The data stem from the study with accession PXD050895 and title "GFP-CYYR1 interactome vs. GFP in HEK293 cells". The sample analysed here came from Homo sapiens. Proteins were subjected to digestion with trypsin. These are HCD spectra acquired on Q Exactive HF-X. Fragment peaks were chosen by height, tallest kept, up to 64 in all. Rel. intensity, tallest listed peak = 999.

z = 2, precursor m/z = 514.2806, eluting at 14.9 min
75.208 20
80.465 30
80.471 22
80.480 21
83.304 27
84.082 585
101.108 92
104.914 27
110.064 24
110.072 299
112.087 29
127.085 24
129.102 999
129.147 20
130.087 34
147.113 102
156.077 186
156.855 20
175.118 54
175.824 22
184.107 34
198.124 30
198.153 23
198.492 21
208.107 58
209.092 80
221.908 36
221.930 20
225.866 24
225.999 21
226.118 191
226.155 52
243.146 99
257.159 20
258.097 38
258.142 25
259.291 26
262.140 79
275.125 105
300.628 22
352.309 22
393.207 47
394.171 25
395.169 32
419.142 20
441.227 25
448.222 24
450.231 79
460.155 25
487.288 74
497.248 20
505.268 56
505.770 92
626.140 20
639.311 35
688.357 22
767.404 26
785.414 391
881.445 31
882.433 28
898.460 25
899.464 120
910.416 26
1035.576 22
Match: KNPSNPKDK (almost certain, 99%)
PTMs: none | Elemental formula: C43H74N14O15 | Monoisotopic mass: 1026.5458 Da | Precursor error: +0.8 ppm | Share of listed intensity explained: 65% | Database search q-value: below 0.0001 | Source protein: Transcriptional regulator QRICH1 (QRICH1, Q2TAL8) | Residues: 656-664 | Order not shown by the fragments: S4-N5, P6-K7
Identified fragments: 84.08 -> immonium K-NH3 | 101.11 -> a1 | 129.10 -> y1-H2O | 130.09 -> y1-NH3 | 147.11 -> y1 | 226.12 -> b2-NH3 | 243.15 -> b2 | 262.14 -> y2 | 393.21 -> y7²⁺ | 441.23 -> b8²⁺ | 450.23 -> y8²⁺ | 487.29 -> y4 | 505.27 -> precursor-H2O²⁺ | 505.77 -> precursor-NH3²⁺ | 639.31 -> PSNPKD internal | 688.36 -> y6 | 767.40 -> y7-H2O | 785.41 -> y7 | 881.45 -> b8 | 882.43 -> y8-NH3 | 899.46 -> y8